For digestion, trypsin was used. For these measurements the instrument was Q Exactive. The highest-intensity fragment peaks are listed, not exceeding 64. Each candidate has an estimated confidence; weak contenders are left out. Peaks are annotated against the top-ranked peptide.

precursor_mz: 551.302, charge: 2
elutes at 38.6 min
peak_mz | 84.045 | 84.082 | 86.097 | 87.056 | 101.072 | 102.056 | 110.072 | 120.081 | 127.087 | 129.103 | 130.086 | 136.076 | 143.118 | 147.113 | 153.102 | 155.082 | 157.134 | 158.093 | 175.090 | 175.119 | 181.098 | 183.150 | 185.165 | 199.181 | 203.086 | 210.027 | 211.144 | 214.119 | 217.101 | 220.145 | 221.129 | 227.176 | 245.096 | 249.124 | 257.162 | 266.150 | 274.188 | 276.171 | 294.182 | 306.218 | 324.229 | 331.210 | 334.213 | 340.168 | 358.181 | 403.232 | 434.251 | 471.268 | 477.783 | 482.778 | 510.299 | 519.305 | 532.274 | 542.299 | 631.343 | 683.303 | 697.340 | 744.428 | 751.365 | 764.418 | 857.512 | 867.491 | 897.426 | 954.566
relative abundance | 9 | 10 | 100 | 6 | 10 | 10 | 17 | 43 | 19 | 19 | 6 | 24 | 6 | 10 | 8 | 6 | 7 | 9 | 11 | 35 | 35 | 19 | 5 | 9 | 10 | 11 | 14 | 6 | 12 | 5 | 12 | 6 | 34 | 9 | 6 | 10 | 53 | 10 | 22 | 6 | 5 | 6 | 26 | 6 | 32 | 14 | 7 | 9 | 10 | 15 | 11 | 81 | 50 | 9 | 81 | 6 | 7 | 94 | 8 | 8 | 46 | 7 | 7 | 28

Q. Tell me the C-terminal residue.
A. It is arginine (R).

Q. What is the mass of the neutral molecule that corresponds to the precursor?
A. Take the m/z, subtract 1.00728, multiply what remains by 2, and you get 1100.589 Da.

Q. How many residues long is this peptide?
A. Peptide length = 9 residues.

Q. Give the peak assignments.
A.
84.045	E-H2O immonium
86.097	L/I immonium
102.056	E immonium
158.093	y1-NH3+
175.119	y1+
181.098	b2-CH4SO+
183.150	int. PL-CO
199.181	int. LL-CO
211.144	int. PL
217.101	a2+
227.176	int. LL
245.096	b2+
257.162	y2-NH3+
274.188	y2+
294.182	b3-CH4SO+
324.229	int. PLL
340.168	b3-H2O+
358.181	b3+
403.232	y3+
471.268	b4+
477.783	y8++
519.305	p-CH4SO++
532.274	y4+
542.299	p-H2O++
631.343	y5+
744.428	y6+
764.418	b7-CH4SO+
857.512	y7+
954.566	y8+

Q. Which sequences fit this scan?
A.
1. M(ox)PLLVEEVR: very strong

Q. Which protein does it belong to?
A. ArsA/GET3 Anion-transporting ATPase-like domain-containing protein (FUG_LOCUS179131, A0A2H3H172, Gibberella zeae), residues 313 to 321.

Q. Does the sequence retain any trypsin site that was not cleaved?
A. Zero missed sites.

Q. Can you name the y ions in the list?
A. y1, y2, y3, y4, y5, y6, y7 and y8.